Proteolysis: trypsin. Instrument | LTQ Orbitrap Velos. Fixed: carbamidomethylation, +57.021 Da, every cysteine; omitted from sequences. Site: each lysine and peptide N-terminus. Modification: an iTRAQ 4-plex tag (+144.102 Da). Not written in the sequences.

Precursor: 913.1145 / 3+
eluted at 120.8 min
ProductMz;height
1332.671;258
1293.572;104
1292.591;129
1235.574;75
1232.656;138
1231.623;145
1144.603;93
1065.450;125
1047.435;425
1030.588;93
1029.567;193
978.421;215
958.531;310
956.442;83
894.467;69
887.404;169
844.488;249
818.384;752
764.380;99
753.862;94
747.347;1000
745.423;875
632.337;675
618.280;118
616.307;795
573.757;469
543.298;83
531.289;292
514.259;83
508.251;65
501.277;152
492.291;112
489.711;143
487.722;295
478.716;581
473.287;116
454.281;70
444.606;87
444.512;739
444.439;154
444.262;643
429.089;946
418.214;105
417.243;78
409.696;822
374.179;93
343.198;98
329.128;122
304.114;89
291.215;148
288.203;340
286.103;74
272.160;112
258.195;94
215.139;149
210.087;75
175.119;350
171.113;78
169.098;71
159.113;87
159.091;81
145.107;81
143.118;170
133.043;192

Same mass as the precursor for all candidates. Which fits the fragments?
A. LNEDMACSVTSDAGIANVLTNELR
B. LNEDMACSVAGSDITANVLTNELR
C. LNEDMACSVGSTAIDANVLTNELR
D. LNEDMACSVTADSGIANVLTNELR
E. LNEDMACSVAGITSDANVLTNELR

E, namely LNEDMACSVAGITSDANVLTNELR.

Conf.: 0.99
Marked peaks: 175.119 -> y1, 288.203 -> y2, 417.243 -> y3, 531.289 -> y4, 632.337 -> y5, 745.423 -> y6, 844.488 -> y7, 958.531 -> y8, 1029.567 -> y9, 1144.603 -> y10, 1231.623 -> y11, 1332.671 -> y12, 258.195 -> b1, 501.277 -> b3, 616.307 -> b4, 747.347 -> b5, 818.384 -> b6, 978.421 -> b7, 1065.450 -> b8, 1235.574 -> b10, 1292.591 -> b11, 514.259 -> y4-NH3, 1047.435 -> b8-H2O, 473.287 -> a3, 143.118 -> internal-VA-CO, 171.113 -> internal-VA, 215.139 -> internal-IT, 272.160 -> internal-GIT, 286.103 -> internal-TSD-H2O, 304.114 -> internal-TSD, 343.198 -> internal-AGIT, 133.043 -> Imm-C(cam)